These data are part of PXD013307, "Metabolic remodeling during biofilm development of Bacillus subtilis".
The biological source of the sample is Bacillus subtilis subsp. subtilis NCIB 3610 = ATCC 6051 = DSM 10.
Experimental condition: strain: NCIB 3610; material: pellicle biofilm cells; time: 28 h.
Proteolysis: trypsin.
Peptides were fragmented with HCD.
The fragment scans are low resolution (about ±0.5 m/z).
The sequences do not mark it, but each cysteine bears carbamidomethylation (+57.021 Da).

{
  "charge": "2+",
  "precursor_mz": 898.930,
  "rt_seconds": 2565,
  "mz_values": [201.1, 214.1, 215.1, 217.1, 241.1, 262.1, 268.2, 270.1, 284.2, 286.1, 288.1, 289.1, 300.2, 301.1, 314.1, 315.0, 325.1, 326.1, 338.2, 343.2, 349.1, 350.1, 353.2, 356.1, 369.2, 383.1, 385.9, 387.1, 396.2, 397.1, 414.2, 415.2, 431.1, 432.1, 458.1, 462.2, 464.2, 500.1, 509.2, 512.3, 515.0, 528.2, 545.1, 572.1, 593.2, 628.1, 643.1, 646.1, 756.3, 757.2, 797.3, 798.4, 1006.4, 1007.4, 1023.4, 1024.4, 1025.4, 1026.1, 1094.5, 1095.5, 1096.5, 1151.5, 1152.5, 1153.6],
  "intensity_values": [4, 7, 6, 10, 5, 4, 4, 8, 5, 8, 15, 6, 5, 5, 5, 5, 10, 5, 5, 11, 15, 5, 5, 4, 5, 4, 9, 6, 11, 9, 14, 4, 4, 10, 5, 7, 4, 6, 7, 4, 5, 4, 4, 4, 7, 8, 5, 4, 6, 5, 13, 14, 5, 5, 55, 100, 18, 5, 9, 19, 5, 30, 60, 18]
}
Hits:
1. GSSEALTGAPEGFMISSR - confident, 99%
Modified residues: none | Cleavages seen: 10 of 17 | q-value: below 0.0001 | Protein's organism: Bacillus subtilis | Observed mass: 1795.845 Da
Marked peaks:
262.1 → y2
349.1 → y3
462.2 → y4
593.2 → y5
797.3 → y7
1023.4 → y9
512.3 → y9(2+)
1094.5 → y10
1151.5 → y11
432.1 → b5
545.1 → b6
646.1 → b7
1006.4 → y9-17
214.1 → b3-18
343.2 → b4-18
414.2 → b5-18
628.1 → b7-18
756.3 → b9-18
350.1 → y3 iso1
415.2 → b5-18 iso1